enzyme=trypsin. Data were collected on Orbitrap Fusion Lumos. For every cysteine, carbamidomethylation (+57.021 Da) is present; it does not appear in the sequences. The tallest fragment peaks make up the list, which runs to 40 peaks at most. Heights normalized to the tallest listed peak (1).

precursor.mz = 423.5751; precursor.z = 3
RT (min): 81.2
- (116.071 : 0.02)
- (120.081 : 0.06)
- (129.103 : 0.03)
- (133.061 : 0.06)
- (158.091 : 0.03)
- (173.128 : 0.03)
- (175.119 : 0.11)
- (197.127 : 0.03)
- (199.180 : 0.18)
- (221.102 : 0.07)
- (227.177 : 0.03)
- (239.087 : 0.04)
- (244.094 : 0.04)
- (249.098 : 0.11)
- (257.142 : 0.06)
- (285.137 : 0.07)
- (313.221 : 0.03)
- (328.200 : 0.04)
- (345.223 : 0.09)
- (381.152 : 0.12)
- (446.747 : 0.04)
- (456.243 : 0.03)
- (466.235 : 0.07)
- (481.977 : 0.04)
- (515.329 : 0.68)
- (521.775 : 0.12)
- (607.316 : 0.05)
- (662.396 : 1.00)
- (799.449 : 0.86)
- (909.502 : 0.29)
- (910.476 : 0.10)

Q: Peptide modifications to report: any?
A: None to report.

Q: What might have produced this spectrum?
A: LLDQHFGLGLR [0.99]

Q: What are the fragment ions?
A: y6 = 662.396 | y7 = 799.449 | y5 = 515.329 | a2 = 199.180 | y9^2 = 521.775 | internal-DQH = 381.152 | y1 = 175.119 | y8-17 = 910.476 | y3 = 345.223 | internal-HF = 285.137 | F immonium = 120.081 | b5 = 607.316 | y3-17 = 328.200 | internal-DQ = 244.094 | y1-17 = 158.091 | b2 = 227.177

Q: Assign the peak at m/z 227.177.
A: The signal at m/z 227.177 corresponds to b2, namely the first 2 residues (LL), charge 1+.

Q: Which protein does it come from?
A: SHSP domain-containing protein (g.2113, A0A1B6EJA3, Cuerna arida), residues 23 to 33.

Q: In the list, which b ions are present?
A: b2 and b5.

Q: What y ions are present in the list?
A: y1, y3, y5, y6, y7 and y9.